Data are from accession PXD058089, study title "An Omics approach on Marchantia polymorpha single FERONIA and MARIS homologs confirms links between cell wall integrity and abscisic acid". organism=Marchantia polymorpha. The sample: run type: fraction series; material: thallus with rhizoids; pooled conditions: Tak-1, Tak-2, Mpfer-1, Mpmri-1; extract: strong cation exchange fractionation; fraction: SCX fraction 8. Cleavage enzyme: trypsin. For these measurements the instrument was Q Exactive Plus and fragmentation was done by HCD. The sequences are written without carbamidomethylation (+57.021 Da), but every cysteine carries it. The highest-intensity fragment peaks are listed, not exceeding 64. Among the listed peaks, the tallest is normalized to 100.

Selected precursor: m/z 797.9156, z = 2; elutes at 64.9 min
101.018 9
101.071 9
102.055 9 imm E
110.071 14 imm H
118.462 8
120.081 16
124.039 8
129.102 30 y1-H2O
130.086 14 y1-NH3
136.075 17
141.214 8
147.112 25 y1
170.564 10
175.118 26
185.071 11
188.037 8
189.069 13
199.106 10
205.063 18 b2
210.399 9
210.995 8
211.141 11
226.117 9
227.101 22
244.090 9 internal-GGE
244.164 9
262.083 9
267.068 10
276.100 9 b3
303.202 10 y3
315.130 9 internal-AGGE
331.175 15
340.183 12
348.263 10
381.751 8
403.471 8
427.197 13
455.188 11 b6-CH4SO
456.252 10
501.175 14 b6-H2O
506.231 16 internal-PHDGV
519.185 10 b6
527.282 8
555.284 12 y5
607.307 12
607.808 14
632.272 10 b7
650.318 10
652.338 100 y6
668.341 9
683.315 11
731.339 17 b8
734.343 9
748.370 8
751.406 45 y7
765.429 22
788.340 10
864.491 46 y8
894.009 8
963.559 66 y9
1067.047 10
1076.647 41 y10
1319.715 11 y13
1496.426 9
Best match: GM[Oxidation]AGGEIVIVPHDGVK [0.99]
Modifications: oxidation on M2; Bond coverage: 10 of 15; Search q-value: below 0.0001